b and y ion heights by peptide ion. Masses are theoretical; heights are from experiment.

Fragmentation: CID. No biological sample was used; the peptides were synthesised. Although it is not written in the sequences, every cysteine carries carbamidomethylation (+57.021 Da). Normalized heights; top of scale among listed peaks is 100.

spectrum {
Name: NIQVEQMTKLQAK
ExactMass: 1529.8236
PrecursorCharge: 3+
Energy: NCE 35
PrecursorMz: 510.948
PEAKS
147.11, 0.1% y1
218.15, 0.1% y2
228.13, 6.6% b2
230.15, 0.3% y4++
294.20, 0.2% y5++
344.72, 0.5% y6++
346.21, 0.3% y3
356.19, 2.3% b3
410.24, 0.9% y7++
455.26, 0.9% b4
459.29, 0.7% y4
474.27, 1.9% y8++
538.79, 4.5% y9++
584.30, 0.6% b5
587.39, 0.3% y5
588.33, 14.8% y10++
593.32, 0.2% b10++
652.36, 100.0% y11++
657.35, 0.9% b11++
688.44, 0.7% y6
708.90, 1.2% y12++
712.36, 0.3% b6
819.48, 0.1% y7
843.40, 0.2% b7
944.45, 0.1% b8
947.53, 0.1% y8
1076.58, 0.1% y9
1185.63, 0.1% b10
}

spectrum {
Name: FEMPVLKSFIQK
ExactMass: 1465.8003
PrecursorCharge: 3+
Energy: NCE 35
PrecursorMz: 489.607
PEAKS
147.11, 0.2% y1
194.63, 0.1% y3++
268.17, 0.1% y4++
275.17, 0.3% y2
277.12, 12.9% b2
311.68, 0.1% y5++
375.73, 0.6% y6++
388.26, 0.5% y3
408.16, 1.1% b3
423.23, 0.2% b7++
432.27, 0.6% y7++
466.75, 0.1% b8++
481.81, 0.9% y8++
505.21, 0.2% b4
530.33, 14.0% y9++
535.32, 0.5% y4
540.28, 0.2% b9++
595.85, 100.0% y10++
604.28, 0.7% b5
622.36, 2.6% y5
660.37, 12.7% y11++
660.85, 12.2% b11++
717.36, 1.0% b6
750.45, 1.0% y6
845.46, 0.2% b7
863.53, 0.7% y7
932.49, 0.1% b8
962.60, 0.2% y8
1059.66, 0.4% y9
1079.56, 0.1% b9
1190.70, 0.1% y10
1192.64, 0.1% b10
}

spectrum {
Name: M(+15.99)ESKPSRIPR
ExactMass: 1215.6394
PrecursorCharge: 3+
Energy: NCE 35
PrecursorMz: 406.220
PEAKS
175.12, 2.7% y1
193.13, 0.2% y3++
246.61, 0.1% b4++
271.18, 0.5% y4++
272.17, 3.2% y2
277.09, 2.8% b2
295.14, 0.5% b5++
314.70, 3.4% y5++
338.65, 1.2% b6++
363.22, 13.4% y6++
364.12, 22.4% b3
385.26, 100.0% y3
416.70, 0.5% b7++
427.27, 2.2% y7++
473.24, 1.4% b8++
492.21, 1.0% b4
541.36, 5.8% y4
589.27, 0.1% b5
628.39, 0.1% y5
676.30, 0.3% b6
725.44, 0.1% y6
832.40, 0.1% b7
}

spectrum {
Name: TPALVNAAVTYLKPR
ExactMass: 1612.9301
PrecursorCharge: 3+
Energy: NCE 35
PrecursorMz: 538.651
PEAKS
175.12, 0.4% y1
199.11, 5.5% b2
257.18, 0.9% y4++
270.14, 8.7% b3
272.17, 3.6% y2
338.71, 4.2% y5++
383.23, 7.5% b4
389.23, 5.6% y6++
400.27, 6.2% y3
438.77, 3.3% y7++
474.29, 4.2% y8++
482.30, 3.5% b5
509.81, 4.5% y9++
513.35, 7.3% y4
566.83, 27.4% y10++
596.34, 0.6% b6
616.36, 55.7% y11++
667.38, 2.3% b7
672.90, 46.1% y12++
676.41, 5.2% y5
708.42, 100.0% y13++
720.42, 2.3% b14++
738.41, 3.7% b8
756.95, 10.5% y14++
777.46, 8.9% y6
837.48, 2.5% b9
876.53, 2.5% y7
938.53, 0.8% b10
947.57, 1.2% y8
1018.60, 0.3% y9
1101.59, 0.4% b11
1132.65, 0.4% y10
1214.68, 0.3% b12
1342.77, 0.1% b13
}

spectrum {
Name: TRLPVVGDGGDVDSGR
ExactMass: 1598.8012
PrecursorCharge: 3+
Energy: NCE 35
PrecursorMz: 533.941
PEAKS
175.12, 7.4% y1
186.12, 3.0% b3++
232.14, 5.1% y2
258.16, 6.5% b2
267.14, 6.5% y5++
284.18, 5.8% b5++
319.17, 41.6% y3
333.72, 19.3% b6++
353.16, 7.5% y7++
362.23, 12.0% b7++
371.24, 18.6% b3
381.67, 16.7% y8++
419.74, 23.4% b8++
434.20, 100.0% y4
439.19, 28.3% y9++
448.25, 43.7% b9++
467.70, 62.6% y10++
476.76, 78.3% b10++
517.23, 69.4% y11++
566.77, 3.3% y12++
567.36, 40.4% b5
583.81, 88.7% b12++
615.29, 17.5% y13++
641.33, 14.6% b13++
648.29, 32.5% y6
666.43, 52.4% b6
684.84, 12.3% b14++
705.32, 38.5% y7
713.35, 14.3% b15++
723.45, 17.0% b7
762.34, 16.9% y8
838.48, 11.6% b8
877.36, 6.2% y9
895.50, 4.0% b9
934.39, 10.2% y10
952.52, 4.2% b10
1033.45, 0.3% y11
1067.55, 0.9% b11
1132.52, 0.7% y12
}

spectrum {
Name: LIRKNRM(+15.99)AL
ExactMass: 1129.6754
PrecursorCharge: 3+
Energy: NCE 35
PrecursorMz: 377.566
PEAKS
132.10, 3.5% y1
192.14, 0.5% b3++
203.14, 0.9% y2
227.18, 2.5% b2
256.19, 2.4% b4++
310.66, 0.5% y5++
383.28, 0.4% b3
391.26, 2.1% b6++
452.76, 22.5% y7++
464.78, 4.7% b7++
500.30, 25.1% b8++
506.28, 1.5% y4
509.30, 100.0% y8++
511.37, 1.4% b4
620.32, 1.3% y5
625.41, 0.2% b5
748.41, 0.2% y6
}

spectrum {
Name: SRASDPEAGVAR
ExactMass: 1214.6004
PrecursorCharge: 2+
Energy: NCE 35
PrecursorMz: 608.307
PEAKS
175.12, 0.3% y1
244.14, 1.8% b2
246.16, 0.3% y2
307.65, 0.1% b6++
315.18, 0.3% b3
345.22, 0.3% y3
350.19, 0.2% y7++
372.17, 5.4% b7++
402.21, 1.1% b4
402.25, 1.1% y4
436.20, 0.7% b9++
451.22, 0.1% y9++
473.28, 13.3% y5
485.73, 1.0% b10++
486.74, 2.2% y10++
517.24, 91.0% b5
521.25, 1.0% b11++
564.79, 0.8% y11++
602.33, 0.4% y6
614.29, 0.1% b6
699.38, 100.0% y7
743.33, 5.5% b7
814.37, 1.8% b8
814.41, 1.8% y8
871.39, 1.0% b9
901.44, 1.4% y9
970.46, 1.6% b10
972.47, 3.5% y10
1041.50, 2.4% b11
1128.58, 0.1% y11
}

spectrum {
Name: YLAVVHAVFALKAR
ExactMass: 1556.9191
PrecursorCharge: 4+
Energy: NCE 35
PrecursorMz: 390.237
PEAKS
123.58, 0.1% y2++
163.12, 0.1% y4+++
175.12, 1.8% y1
187.63, 0.8% y3++
244.17, 1.6% y4++
246.16, 1.8% y2
277.15, 38.4% b2
292.52, 0.2% y8+++
338.21, 8.5% y9+++
342.20, 3.2% b6++
348.19, 2.0% b3
353.22, 2.8% y6++
371.23, 34.4% y10+++
374.25, 3.3% y3
377.72, 0.9% b7++
402.76, 1.9% y7++
427.25, 1.1% b8++
438.26, 13.1% b12+++
438.28, 13.1% y8++
447.26, 1.5% b4
461.94, 5.9% b13+++
465.63, 100.0% y13+++
487.34, 1.2% y4
500.78, 1.8% b9++
506.81, 21.9% y9++
536.30, 2.1% b10++
546.33, 1.0% b5
556.34, 28.6% y10++
558.37, 1.1% y5
605.87, 9.0% y11++
641.39, 2.0% y12++
656.89, 0.1% b12++
683.39, 0.3% b6
692.41, 0.1% b13++
705.44, 0.8% y6
754.42, 0.1% b7
804.51, 0.5% y7
853.49, 0.1% b8
875.55, 0.4% y8
1000.56, 0.1% b9
1071.60, 0.1% b10
}

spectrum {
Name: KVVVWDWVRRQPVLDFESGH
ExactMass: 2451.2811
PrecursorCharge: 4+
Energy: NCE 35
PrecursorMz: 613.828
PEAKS
213.10, 1.6% y2
215.09, 0.2% y4++
228.17, 1.9% b2
288.62, 0.2% y5++
300.13, 6.8% y3
327.24, 1.2% b3
346.14, 0.3% y6++
364.21, 0.5% b6++
390.23, 0.3% b9+++
402.68, 0.3% y7++
426.31, 1.3% b4
429.17, 0.6% y4
442.26, 0.6% b10+++
452.21, 0.3% y8++
457.25, 0.3% b7++
480.92, 0.5% y12+++
500.74, 1.9% y9++
506.78, 0.4% b8++
513.94, 0.6% y13+++
517.30, 0.2% b12+++
550.32, 1.5% b13+++
564.77, 1.3% y10++
576.24, 100.0% y5
584.83, 1.0% b9++
612.39, 0.1% b5
614.31, 0.5% y15+++
642.82, 1.3% y11++
662.89, 1.2% b10++
675.38, 1.2% b16+++
691.27, 3.4% y6
718.39, 5.6% b17+++
720.87, 0.8% y12++
726.91, 6.7% b11++
727.41, 23.5% b6
747.40, 4.4% b18+++
804.35, 3.3% y7
824.98, 0.1% b13++
863.44, 8.7% y14++
881.52, 0.7% b14++
903.42, 0.5% y8
913.49, 0.4% b7
920.96, 0.5% y15++
939.03, 2.7% b15++
1000.47, 1.9% y9
1014.00, 7.5% y16++
1063.53, 2.9% y17++
1077.09, 3.3% b17++
1120.60, 0.1% b18++
1128.53, 0.2% y10
1149.11, 0.1% b19++
1162.60, 0.1% y19++
1168.66, 0.1% b9
1324.76, 0.1% b10
1452.82, 0.1% b11
1725.88, 0.1% y14
}

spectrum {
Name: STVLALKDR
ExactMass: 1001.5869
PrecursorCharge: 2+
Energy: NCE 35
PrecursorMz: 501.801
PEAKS
175.12, 37.7% y1
189.09, 5.8% b2
266.17, 1.5% y4++
288.16, 23.0% b3
290.15, 16.4% y2
301.68, 5.4% y5++
357.23, 4.5% b7++
358.23, 29.2% y6++
401.24, 11.5% b4
407.76, 62.0% y7++
418.24, 37.6% y3
458.28, 11.6% y8++
472.28, 16.2% b5
531.32, 92.7% y4
585.36, 7.6% b6
602.36, 100.0% y5
713.46, 2.2% b7
715.45, 59.5% y6
814.51, 16.2% y7
828.48, 79.5% b8
915.56, 0.1% y8
}

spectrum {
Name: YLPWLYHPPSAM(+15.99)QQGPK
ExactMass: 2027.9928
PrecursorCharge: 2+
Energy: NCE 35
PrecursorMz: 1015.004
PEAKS
301.19, 2.0% y3
374.21, 0.5% b3
429.25, 0.9% y4
431.71, 0.4% y8++
480.23, 1.4% y9++
557.30, 1.0% y5
560.29, 6.6% b4
584.30, 1.0% b9++
597.29, 2.3% y11++
663.34, 0.4% b11++
673.37, 7.3% b5
678.82, 3.0% y12++
704.34, 2.3% y6
735.36, 2.4% y13++
736.86, 1.2% b12++
775.38, 1.4% y7
800.88, 2.9% b13++
828.40, 1.5% y14++
836.43, 15.0% b6
862.41, 2.3% y8
864.91, 1.7% b14++
876.93, 67.8% y15++
893.42, 2.3% b15++
933.47, 2.8% y16++
941.95, 2.6% b16++
959.46, 6.5% y9
973.49, 66.7% b7
1056.51, 100.0% y10
1070.55, 2.8% b8
1167.60, 1.4% b9
1193.57, 22.4% y11
1254.63, 1.4% b10
1325.67, 1.4% b11
1356.64, 12.7% y12
1469.72, 2.6% y13
1472.70, 1.5% b12
1600.76, 1.8% b13
1655.80, 1.8% y14
1728.82, 3.1% b14
1752.85, 1.9% y15
1785.84, 1.9% b15
}

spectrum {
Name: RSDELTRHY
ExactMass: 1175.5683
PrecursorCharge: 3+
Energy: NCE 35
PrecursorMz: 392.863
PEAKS
122.57, 0.1% b2++
160.07, 0.1% y2++
180.09, 2.0% b3++
182.08, 18.8% y1
238.12, 0.4% y3++
244.14, 1.1% b2
244.61, 1.1% b4++
301.15, 1.2% b5++
319.14, 6.2% y2
359.17, 37.5% b3
409.71, 27.9% y6++
429.73, 29.2% b7++
467.22, 1.2% y7++
475.24, 11.6% y3
488.21, 42.3% b4
498.25, 100.0% b8++
510.74, 1.8% y8++
576.29, 28.7% y4
601.29, 6.2% b5
689.37, 2.5% y5
702.34, 1.0% b6
818.42, 0.3% y6
858.44, 2.5% b7
933.44, 0.1% y7
995.50, 0.1% b8
1020.47, 0.1% y8
}